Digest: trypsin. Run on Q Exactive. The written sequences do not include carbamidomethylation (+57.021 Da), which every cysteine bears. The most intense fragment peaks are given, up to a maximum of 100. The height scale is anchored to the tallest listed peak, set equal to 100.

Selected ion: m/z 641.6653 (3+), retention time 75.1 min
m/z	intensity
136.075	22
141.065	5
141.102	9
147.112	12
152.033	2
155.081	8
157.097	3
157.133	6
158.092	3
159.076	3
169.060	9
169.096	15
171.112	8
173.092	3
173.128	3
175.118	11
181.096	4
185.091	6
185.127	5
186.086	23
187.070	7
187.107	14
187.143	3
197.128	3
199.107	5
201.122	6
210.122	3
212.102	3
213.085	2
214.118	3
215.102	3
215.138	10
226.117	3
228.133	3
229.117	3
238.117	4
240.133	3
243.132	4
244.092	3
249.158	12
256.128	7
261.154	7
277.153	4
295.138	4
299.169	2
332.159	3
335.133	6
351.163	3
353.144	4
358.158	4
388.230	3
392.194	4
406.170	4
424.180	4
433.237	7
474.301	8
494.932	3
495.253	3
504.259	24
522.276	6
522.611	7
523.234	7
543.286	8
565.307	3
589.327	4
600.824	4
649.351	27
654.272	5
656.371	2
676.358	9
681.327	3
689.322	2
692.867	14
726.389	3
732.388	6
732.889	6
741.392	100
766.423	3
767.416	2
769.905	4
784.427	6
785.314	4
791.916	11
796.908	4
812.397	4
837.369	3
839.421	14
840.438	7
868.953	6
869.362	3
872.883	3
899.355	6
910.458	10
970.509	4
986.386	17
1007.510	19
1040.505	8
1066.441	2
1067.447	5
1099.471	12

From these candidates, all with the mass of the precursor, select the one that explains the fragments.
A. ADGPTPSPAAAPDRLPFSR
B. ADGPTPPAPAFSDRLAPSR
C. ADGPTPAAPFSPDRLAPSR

ADGPTPSPAAAPDRLPFSR, listed as A. Match counts for b and y ions: 12 for A, 8 for B and 9 for C.

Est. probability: 99%
Assignments:
158.092 y1-NH3
159.076 a2
169.060 b2-H2O
175.118 y1
187.070 b2
214.118 AAA internal
238.117 GPT-H2O internal
240.133 PAA internal
244.092 b3
256.128 GPT internal
332.159 PFS internal
388.230 y6^2
392.194 y3-NH3
424.180 b5-H2O
495.253 PSPAAA internal
565.307 y10^2
600.824 y11^2
649.351 y12^2
692.867 y13^2
726.389 PDRLPF internal
732.388 y14-H2O^2
732.889 y14-H2O^2 isotope
741.392 y14^2
791.916 y15^2
840.438 y16^2
868.953 y17^2
970.509 y8-NH3